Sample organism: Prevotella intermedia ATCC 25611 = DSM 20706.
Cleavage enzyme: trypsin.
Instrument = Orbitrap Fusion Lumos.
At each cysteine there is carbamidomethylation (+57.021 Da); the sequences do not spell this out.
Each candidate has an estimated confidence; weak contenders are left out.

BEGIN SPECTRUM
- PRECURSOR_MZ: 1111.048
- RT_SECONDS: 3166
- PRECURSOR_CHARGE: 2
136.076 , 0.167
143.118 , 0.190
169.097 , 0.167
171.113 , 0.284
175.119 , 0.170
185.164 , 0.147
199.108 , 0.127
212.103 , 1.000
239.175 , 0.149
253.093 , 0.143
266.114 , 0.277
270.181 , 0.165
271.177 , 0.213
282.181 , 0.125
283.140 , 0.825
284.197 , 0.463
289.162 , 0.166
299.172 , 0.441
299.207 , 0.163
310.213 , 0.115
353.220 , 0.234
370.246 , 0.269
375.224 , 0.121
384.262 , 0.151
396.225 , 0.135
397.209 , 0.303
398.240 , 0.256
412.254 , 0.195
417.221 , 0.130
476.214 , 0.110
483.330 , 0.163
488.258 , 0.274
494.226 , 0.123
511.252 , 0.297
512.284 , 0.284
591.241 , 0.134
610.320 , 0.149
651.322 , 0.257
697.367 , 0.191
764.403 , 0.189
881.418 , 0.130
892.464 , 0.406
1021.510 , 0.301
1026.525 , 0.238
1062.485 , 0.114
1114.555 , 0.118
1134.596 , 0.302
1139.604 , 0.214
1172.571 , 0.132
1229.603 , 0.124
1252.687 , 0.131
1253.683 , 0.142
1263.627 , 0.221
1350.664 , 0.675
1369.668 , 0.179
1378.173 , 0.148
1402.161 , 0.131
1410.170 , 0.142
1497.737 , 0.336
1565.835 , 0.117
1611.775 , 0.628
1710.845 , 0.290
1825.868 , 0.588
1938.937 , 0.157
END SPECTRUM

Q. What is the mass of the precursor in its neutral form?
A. The neutral mass is 2220.081 Da, from (m/z − 1.00728) × 2.

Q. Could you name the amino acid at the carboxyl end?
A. R, arginine.

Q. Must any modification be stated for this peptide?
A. No, nothing to report.

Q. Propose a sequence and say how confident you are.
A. NPAIDVNFSELEQLYAQNR
Match confidence: confident, 99%

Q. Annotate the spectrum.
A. y1 (175.119); y2 (289.162); y3 (417.221); y4 (488.258); y5 (651.322); y6 (764.403); y7 (892.464); y8 (1021.510); y9 (1134.596); y10 (1263.627); y11 (1350.664); y12 (1497.737); y13 (1611.775); y14 (1710.845); y15 (1825.868); b2 (212.103); b3 (283.140); b4 (396.225); b5 (511.252); b6 (610.320); b3-NH3 (266.114); b5-NH3 (494.226); internal PA (169.097); internal PAI (282.181); internal PAID (397.209); internal DVNF (476.214); imm. Y (136.076)